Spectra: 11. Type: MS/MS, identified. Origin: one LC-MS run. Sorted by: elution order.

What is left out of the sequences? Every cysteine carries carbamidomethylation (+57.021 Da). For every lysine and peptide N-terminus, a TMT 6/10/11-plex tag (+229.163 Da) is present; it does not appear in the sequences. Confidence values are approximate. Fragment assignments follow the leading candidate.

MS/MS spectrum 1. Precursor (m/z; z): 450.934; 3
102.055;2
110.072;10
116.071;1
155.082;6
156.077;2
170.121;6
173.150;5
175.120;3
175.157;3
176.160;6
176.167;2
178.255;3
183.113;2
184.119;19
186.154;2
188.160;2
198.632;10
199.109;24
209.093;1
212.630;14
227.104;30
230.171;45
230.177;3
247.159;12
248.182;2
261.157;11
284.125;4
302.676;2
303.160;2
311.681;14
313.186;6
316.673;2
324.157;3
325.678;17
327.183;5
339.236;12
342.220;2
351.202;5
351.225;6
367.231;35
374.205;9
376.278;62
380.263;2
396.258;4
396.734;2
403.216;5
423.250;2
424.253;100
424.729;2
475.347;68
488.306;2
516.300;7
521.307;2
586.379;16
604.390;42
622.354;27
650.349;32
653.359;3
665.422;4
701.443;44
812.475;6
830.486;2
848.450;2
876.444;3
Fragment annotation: 376.278 y1, 475.347 y2, 604.390 y3, 701.443 y4, 351.225 y4^2, 830.486 y5, 367.231 b1, 184.119 b1^2, 424.253 b2, 212.630 b2^2, 521.307 b3, 261.157 b3^2, 650.349 b4, 325.678 b4^2, 374.205 b5^2, 876.444 b6, 586.379 y3-18, 342.220 y4-18^2, 812.475 y5-18, 316.673 b4-18^2, 339.236 a1, 396.258 a2, 622.354 a4, 848.450 a6, 155.082 int GP, 199.109 int PE-28, 209.093 int PE-18, 227.104 int PE, 284.125 int GPE, 324.157 int PEP, 102.055 immonium E, 110.072 immonium H, 230.171 cleaved tag
Best candidate: HGPEPEVK
Probability: 99%
Not ruled out: nothing close
Protein match: ATP-dependent DNA helicase replicase (Dhaf_2268, B8FST8) | Protein's organism: Desulfitobacterium hafniense

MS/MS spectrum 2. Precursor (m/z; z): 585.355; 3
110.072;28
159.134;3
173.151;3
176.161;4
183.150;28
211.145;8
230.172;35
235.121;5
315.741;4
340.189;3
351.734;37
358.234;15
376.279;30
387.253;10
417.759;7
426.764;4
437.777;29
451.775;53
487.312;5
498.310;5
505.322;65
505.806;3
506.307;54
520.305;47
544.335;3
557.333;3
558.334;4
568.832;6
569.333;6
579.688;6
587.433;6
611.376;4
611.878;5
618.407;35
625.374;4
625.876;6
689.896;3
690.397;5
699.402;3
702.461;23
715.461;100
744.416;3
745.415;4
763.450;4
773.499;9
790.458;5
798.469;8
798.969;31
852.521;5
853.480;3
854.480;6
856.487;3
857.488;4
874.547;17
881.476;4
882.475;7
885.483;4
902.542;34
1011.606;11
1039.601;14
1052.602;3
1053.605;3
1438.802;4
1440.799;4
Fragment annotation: 376.279 y1, 505.322 y2, 618.407 y3, 715.461 y4, 358.234 y4^2, 852.521 y5, 426.764 y5^2, 1052.602 y7, 587.433 b1, 702.461 b2, 351.734 b2^2, 773.499 b3, 387.253 b3^2, 902.542 b4, 451.775 b4^2, 1039.601 b5, 520.305 b5^2, 568.832 b6^2, 625.374 b7^2, 689.896 b8^2, 487.312 y2-18, 417.759 y5-18^2, 874.547 a4, 1011.606 a5, 183.150 int PI-28, 211.145 int PI, 235.121 int HP, 340.189 int PIE, 110.072 immonium H, 230.172 cleaved tag, 569.333 b6^2+i, 625.876 b7^2+i, 690.397 b8^2+i, 1053.605 y7+i
Best candidate: KDAEHPIEK
Probability: 99%
Not ruled out: nothing close
Protein match: Ketol-acid reductoisomerase (NADP(+)) (ilvC, B8FU98) | Protein's organism: Desulfitobacterium hafniense

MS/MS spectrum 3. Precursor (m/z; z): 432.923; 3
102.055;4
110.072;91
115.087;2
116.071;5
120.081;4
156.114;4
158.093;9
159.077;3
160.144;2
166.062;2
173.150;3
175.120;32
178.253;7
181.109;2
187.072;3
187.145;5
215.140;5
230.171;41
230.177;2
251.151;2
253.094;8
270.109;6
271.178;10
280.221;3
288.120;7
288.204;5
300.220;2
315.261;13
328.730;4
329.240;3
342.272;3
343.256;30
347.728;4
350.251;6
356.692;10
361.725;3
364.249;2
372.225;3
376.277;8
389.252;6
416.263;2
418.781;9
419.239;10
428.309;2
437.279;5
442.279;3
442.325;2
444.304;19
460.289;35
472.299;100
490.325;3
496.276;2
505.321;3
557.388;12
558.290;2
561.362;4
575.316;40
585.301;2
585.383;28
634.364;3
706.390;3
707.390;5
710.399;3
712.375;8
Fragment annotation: 175.120 y1, 288.204 y2, 389.252 y3, 460.289 y4, 575.316 y5, 712.375 y6, 356.692 y6^2, 343.256 b1, 472.299 b2, 585.383 b3, 361.725 b4^2, 419.239 b5^2, 158.093 y1-17, 271.178 y2-17, 372.225 y3-17, 442.279 y4-18, 558.290 y5-17, 496.276 b7-18^2, 315.261 a1, 444.304 a2, 557.388 a3, 159.077 int DA-28, 187.072 int DA, 187.145 int TL-28, 215.140 int TL, 251.151 int IH, 253.094 int HD, 270.109 int DAT-18, 288.120 int DAT, 102.055 immonium E, 110.072 immonium H, 230.171 cleaved tag
Best candidate: IEIHDATLR
Probability: 99%
Not ruled out: nothing close
Protein match: 2-isopropylmalate synthase (Dhaf_2055, B8FRV4) | Protein's organism: Desulfitobacterium hafniense

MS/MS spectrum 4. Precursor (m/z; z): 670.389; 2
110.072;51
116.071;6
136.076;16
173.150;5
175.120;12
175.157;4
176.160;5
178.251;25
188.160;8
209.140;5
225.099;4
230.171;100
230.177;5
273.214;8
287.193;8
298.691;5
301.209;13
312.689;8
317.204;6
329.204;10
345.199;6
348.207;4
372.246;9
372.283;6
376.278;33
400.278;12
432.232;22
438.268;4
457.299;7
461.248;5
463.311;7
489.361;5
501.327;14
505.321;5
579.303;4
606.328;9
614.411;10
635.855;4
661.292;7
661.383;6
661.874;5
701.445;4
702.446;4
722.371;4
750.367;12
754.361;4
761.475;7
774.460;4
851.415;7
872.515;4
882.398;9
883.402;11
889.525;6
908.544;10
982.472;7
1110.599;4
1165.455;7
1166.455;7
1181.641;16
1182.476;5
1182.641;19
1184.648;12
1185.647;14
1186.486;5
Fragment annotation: 376.278 y1, 489.361 y2, 761.475 y5, 908.544 y6, 317.204 b1, 432.232 b2, 579.303 b3, 750.367 b5, 851.415 b6, 722.371 a5, 661.383 parent-18^2, 661.874 parent-17^2, 230.171 cleaved tag
Best candidate: SDFGNTLK
Probability: 99%
Not ruled out: nothing close
Protein match: Transcriptional regulator, XRE family (Dhaf_0650, B8FVS9) | Protein's organism: Desulfitobacterium hafniense

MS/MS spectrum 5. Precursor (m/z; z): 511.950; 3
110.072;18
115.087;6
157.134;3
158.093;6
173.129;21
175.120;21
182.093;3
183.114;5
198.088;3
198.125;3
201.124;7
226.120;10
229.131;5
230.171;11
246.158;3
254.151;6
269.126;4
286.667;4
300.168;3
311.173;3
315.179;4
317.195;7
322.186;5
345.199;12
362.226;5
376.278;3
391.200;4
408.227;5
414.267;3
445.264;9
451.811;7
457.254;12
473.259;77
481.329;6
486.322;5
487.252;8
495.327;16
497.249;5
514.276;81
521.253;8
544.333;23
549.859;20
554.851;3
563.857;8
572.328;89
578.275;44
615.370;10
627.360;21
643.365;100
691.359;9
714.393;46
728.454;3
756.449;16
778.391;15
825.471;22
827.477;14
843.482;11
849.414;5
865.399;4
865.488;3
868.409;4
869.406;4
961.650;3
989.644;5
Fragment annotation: 175.120 y1, 246.158 y2, 317.195 y3, 521.253 y5, 578.275 y6, 691.359 y7, 778.391 y8, 345.199 b1, 473.259 b2, 572.328 b3, 643.365 b4, 756.449 b5, 843.482 b6, 158.093 y1-17, 229.131 y2-17, 300.168 y3-17, 457.254 y5-64, 514.276 y6-64, 627.360 y7-64, 714.393 y8-64, 827.477 y9-64, 825.471 b6-18, 445.264 a2, 544.333 a3, 615.370 a4, 728.454 a5, 173.129 int IS-28, 183.114 int IS-18, 201.124 int IS, 230.171 cleaved tag
Best candidate: DQVAISLGGM[+15.9949]AAR
Probability: 99%
Not ruled out: nothing close
Protein match: Nitrite and sulphite reductase 4Fe-4S region (Dhaf_0868, B8FX45) | Protein's organism: Desulfitobacterium hafniense

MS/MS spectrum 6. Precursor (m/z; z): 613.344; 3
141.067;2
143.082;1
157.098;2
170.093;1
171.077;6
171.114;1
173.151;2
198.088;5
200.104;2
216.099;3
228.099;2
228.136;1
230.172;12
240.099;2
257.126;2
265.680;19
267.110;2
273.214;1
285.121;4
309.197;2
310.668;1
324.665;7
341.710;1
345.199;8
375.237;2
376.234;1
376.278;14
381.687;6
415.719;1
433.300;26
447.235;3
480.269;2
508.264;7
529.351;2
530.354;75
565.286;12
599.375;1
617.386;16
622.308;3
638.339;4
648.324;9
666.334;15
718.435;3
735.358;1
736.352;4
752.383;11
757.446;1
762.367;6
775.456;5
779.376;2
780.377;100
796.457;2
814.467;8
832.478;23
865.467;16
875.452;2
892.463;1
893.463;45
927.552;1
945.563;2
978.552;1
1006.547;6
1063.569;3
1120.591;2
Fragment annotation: 376.278 y1, 433.300 y2, 530.354 y3, 265.680 y3^2, 617.386 y4, 309.197 y4^2, 718.435 y5, 775.456 y6, 832.478 y7, 945.563 y8, 345.199 b1, 508.264 b2, 565.286 b3, 666.334 b4, 780.377 b5, 893.463 b6, 1006.547 b7, 1063.569 b8, 1120.591 b9, 599.375 y4-18, 757.446 y6-18, 814.467 y7-18, 927.552 y8-18, 648.324 b4-18, 762.367 b5-18, 875.452 b6-18, 480.269 a2, 638.339 a4, 752.383 a5, 865.467 a6, 978.552 a7, 171.114 int IG, 198.088 int TN-18, 216.099 int TN, 228.136 int NL, 230.172 cleaved tag
Best candidate: DYGTNLIGGTSPGK
Probability: 99%
Not ruled out: nothing close
Protein match: CoA-binding domain protein (Dhaf_3087, B8G049) | Protein's organism: Desulfitobacterium hafniense

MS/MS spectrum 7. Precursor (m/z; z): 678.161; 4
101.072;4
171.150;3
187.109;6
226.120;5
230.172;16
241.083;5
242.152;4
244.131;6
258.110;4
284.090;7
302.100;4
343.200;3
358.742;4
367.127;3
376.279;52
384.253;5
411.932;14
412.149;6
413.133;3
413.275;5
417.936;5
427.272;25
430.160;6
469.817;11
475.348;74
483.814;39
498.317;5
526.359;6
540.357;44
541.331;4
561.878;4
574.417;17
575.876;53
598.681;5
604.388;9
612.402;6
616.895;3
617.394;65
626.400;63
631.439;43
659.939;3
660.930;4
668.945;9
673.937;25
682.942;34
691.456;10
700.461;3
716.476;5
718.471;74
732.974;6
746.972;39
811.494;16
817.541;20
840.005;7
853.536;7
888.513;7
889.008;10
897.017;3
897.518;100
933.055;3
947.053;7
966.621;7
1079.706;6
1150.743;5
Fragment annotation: 376.279 y1, 475.348 y2, 574.417 y3, 631.439 y4, 718.471 y5, 817.541 y6, 716.476 b2, 358.742 b2^2, 853.536 b3, 427.272 b3^2, 966.621 b4, 483.814 b4^2, 1079.706 b5, 540.357 b5^2, 1150.743 b6, 575.876 b6^2, 384.253 b6^3, 626.400 b7^2, 417.936 b7^3, 682.942 b8^2, 746.972 b9^2, 498.317 b9^3, 811.494 b10^2, 541.331 b10^3, 840.005 b11^2, 897.518 b12^2, 598.681 b12^3, 947.053 b13^2, 700.461 y5-18, 617.394 b7-18^2, 673.937 b8-18^2, 888.513 b12-18^2, 889.008 b12-17^2, 187.109 int VS, 226.120 int VSG-18, 242.152 int LQ, 244.131 int VSG, 258.110 int QE, 284.090 int EGD-18, 302.100 int EGD, 343.200 int TLQ, 430.160 int QEGD, 101.072 immonium Q, 230.172 cleaved tag
Best candidate: KEHLLATLQEGDVVSGVVK
Probability: 99%
Not ruled out: nothing close
Protein match: 4-hydroxy-3-methylbut-2-enyl diphosphate reductase (ispH, B8G2Q3) | Protein's organism: Desulfitobacterium hafniense

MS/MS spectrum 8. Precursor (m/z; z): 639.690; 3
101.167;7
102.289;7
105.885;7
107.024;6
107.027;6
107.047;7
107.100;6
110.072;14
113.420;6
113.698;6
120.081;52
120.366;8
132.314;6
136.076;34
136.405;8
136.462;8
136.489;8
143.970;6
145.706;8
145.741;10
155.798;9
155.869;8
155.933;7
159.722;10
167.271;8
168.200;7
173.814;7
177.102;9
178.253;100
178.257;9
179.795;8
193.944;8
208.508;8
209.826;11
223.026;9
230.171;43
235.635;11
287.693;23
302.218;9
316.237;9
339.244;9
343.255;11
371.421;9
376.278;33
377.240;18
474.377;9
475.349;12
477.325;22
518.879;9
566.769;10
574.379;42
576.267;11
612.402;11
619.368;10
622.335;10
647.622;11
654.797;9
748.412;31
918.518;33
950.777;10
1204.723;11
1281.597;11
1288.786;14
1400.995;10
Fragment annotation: 376.278 y1, 477.325 y2, 574.379 y3, 287.693 y3^2, 377.240 b1, 619.368 b3, 748.412 b4, 918.518 b6, 120.081 immonium F, 136.076 immonium Y, 230.171 cleaved tag
Best candidate: FIEEIGFYDPTK
Probability: 99%
Not ruled out: nothing close
Protein match: Small ribosomal subunit protein bS16 (rpsP, B8FRL6) | Protein's organism: Desulfitobacterium hafniense

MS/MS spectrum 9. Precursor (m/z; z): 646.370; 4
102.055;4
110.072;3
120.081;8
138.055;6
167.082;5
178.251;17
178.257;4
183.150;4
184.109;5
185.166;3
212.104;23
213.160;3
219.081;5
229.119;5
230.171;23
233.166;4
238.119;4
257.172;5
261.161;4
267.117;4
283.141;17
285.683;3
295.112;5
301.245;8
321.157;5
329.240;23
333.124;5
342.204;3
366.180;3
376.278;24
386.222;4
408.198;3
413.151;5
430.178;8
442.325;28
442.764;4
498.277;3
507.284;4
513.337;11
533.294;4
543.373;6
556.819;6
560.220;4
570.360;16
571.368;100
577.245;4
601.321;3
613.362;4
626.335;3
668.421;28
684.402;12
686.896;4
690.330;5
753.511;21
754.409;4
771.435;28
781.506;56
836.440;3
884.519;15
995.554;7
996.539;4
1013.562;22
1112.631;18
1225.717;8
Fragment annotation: 376.278 y1, 513.337 y2, 257.172 y2^2, 570.360 y3, 285.683 y3^2, 684.402 y4, 771.435 y5, 386.222 y5^2, 884.519 y6, 442.764 y6^2, 1013.562 y7, 507.284 y7^2, 1112.631 y8, 556.819 y8^2, 1225.717 y9, 613.362 y9^2, 686.896 y10^2, 601.321 y14^3, 329.240 b1, 442.325 b2, 571.368 b3, 668.421 b4, 781.506 b5, 754.409 y5-17, 995.554 y7-18, 996.539 y7-17, 498.277 y7-18^2, 301.245 a1, 543.373 a3, 753.511 a5, 184.109 int PN-28, 185.166 int LV-28, 212.104 int PN, 213.160 int LV, 219.081 int AM[+15.9949], 229.119 int VE, 233.166 int FL-28, 261.161 int FL, 267.117 int M[+15.9949]F-28, 283.141 int PNA, 295.112 int M[+15.9949]F, 333.124 int NAM[+15.9949], 342.204 int LVE, 408.198 int M[+15.9949]FL, 430.178 int PNAM[+15.9949], 577.245 int PNAM[+15.9949]F, 690.330 int PNAM[+15.9949]FL, 102.055 immonium E, 110.072 immonium H, 120.081 immonium F, 230.171 cleaved tag
Best candidate: VLEPLPNAM[+15.9949]FLVELSNGHK
Probability: 99%
Not ruled out: nothing close
Protein match: Translation initiation factor IF-1 (infA, Q250K9) | Protein's organism: Desulfitobacterium hafniense

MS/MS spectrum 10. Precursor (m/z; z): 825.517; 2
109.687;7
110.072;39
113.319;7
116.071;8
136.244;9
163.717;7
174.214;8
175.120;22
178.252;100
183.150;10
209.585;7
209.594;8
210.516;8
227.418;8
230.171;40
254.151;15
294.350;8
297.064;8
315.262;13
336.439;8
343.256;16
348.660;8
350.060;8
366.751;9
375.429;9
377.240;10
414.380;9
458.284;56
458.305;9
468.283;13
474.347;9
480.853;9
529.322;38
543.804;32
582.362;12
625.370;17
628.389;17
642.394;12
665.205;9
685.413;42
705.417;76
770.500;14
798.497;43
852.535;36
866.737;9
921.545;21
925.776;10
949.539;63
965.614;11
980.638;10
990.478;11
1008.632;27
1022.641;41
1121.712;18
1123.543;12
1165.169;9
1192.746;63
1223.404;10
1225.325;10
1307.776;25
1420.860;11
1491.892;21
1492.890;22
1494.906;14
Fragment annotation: 175.120 y1, 642.394 y6, 852.535 y8, 965.614 y9, 1022.641 y10, 1121.712 y11, 1192.746 y12, 1307.776 y13, 343.256 b1, 458.284 b2, 529.322 b3, 628.389 b4, 685.413 b5, 798.497 b6, 1008.632 b8, 625.370 y6-17, 315.262 a1, 770.500 a6, 980.638 a8, 254.151 int PGV, 468.283 int PGVTL, 230.171 cleaved tag
Best candidate: LDAVGLPLPGVTLR
Probability: 99%
Not ruled out: nothing close
Protein match: 2-succinylbenzoate--CoA ligase (menE, B8FTZ1) | Protein's organism: Desulfitobacterium hafniense

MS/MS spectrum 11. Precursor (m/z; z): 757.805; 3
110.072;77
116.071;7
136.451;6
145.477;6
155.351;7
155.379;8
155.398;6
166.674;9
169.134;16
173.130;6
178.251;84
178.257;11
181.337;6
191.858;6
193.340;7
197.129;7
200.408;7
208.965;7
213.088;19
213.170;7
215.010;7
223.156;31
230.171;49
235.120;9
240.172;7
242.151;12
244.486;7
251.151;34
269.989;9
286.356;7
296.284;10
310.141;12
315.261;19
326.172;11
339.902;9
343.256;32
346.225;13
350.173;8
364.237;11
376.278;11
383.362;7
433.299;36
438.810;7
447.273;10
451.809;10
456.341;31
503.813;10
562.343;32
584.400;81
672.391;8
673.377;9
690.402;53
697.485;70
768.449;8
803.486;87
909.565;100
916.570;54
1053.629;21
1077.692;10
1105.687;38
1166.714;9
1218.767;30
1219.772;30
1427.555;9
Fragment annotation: 376.278 y1, 433.299 y2, 562.343 y3, 690.402 y4, 803.486 y5, 916.570 y6, 1053.629 y7, 1166.714 y8, 343.256 b1, 456.341 b2, 584.400 b3, 697.485 b4, 909.565 b6, 1105.687 b8, 1218.767 b9, 672.391 y4-18, 673.377 y4-17, 315.261 a1, 1077.692 a8, 169.134 int PV-28, 197.129 int PV, 213.088 int PD, 223.156 int LH-28, 242.151 int IQ, 251.151 int LH, 310.141 int PDP, 326.172 int LPD, 364.237 int LHL, 447.273 int PVLH, 110.072 immonium H, 230.171 cleaved tag, 1219.772 b9+i
Best candidate: IIQLPDPVLHLIQEGK
Probability: 99%
Not ruled out: nothing close
Protein match: ParB-like partition protein (Dhaf_4953, B8G0K9) | Protein's organism: Desulfitobacterium hafniense

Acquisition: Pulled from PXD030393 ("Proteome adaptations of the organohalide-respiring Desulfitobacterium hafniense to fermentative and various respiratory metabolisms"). The sample was sourced from Desulfitobacterium hafniense DCB-2. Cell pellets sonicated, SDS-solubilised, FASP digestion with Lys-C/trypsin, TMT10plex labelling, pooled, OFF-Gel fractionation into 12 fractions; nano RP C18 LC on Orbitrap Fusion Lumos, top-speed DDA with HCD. Sample details: strain: DCB-2; material: cells; extract: OFF-Gel peptide fraction; fraction: 05. The protease used was trypsin. Instrument: Orbitrap Fusion Lumos, HCD.